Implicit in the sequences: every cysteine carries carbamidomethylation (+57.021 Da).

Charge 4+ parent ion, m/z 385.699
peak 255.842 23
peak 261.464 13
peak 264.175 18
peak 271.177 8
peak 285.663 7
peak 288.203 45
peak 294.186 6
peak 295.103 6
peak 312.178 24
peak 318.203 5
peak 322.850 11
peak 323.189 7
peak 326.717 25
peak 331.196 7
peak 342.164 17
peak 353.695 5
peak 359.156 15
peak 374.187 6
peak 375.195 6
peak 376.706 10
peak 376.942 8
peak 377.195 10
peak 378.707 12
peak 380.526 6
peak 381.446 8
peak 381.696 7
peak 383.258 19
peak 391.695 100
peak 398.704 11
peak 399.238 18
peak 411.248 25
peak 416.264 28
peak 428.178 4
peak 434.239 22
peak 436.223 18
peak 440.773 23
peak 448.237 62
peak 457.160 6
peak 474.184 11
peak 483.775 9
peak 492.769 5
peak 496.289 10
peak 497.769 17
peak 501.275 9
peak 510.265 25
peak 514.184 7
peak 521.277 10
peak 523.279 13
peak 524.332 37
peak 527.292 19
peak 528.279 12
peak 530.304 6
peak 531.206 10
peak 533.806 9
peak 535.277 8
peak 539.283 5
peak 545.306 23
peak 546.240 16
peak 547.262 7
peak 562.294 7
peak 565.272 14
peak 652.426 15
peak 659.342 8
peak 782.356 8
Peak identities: y2 +HR 312.178; y3 +V 411.248; y4 +L 524.332; y5 +K 652.426; y5^2 326.717; y6^2 +L 383.258; y6^3 255.842; y7^2 +D 440.773; y7^3 294.186; y9^2 +GE 533.806; b3 +KDD 359.156; b4 +D 474.184; b5 +G 531.206; b10^2 565.272; y5-NH3^2 318.203; y8-H2O^2 496.289; b4-NH3 457.160; b5-NH3 514.184; p-NH3^4 381.446; p-NH3^4 13C 381.696
Candidate peptides:
1) KDDDGEDLKLVHR (confidence 0.99)
Modified residues: none
Calculated monoisotopic mass: 1538.7689 Da
Protein match: Serine/threonine protein kinase (MXAN_6570, Q1CY31)
Location: 164-176
Neutral mass: 1538.767 Da

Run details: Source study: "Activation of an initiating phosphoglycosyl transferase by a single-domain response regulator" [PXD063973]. The sample was prepared from Myxococcus xanthus DK 1622. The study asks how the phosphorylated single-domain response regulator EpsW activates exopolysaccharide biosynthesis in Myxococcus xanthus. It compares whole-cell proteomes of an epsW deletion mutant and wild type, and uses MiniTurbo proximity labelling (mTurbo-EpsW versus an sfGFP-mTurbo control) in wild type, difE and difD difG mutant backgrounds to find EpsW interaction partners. Sample conditions: strain: DK1622 background; material: cells. enzyme=trypsin. Fragment spectra were generated by HCD and measured on Orbitrap Exploris 480.